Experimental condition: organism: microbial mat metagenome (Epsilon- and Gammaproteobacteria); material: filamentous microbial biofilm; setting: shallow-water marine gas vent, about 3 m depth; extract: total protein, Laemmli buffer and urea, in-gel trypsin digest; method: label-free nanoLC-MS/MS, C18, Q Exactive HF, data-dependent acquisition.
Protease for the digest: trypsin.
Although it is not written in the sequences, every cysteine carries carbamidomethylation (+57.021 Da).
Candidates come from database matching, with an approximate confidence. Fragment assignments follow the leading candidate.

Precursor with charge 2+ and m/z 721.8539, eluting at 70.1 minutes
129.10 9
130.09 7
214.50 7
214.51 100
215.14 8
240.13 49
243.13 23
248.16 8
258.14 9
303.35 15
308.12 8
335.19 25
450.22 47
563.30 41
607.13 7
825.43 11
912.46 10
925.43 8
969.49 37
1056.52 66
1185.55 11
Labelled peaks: 248.16 (y(2) +TK), 335.19 (y(3) +S), 450.22 (y(4) +N[Deamidated]), 563.30 (y(5) +L), 825.43 (y(7) +YV), 912.46 (y(8) +S), 969.49 (y(9) +G), 1056.52 (y(10) +S), 1185.55 (y(11) +E), 258.14 (b(3) +GSL), 129.10 (y(1)-H2O), 130.09 (y(1)-NH3), 240.13 (b(3)-H2O), 215.14 (LE-CO internal), 243.13 (LE internal), 308.12 (GSY internal)
Candidate peptides: {"GSLESGSYVLN[Deamidated]STK": "99%"}
PTMs: deamidation on N11
Error: -0.3 ppm
Share of listed intensity explained: 73%
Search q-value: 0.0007
Neutral mass: 1441.693 Da
Order taken from the database: G1-L3, Y8-V9, T13-K14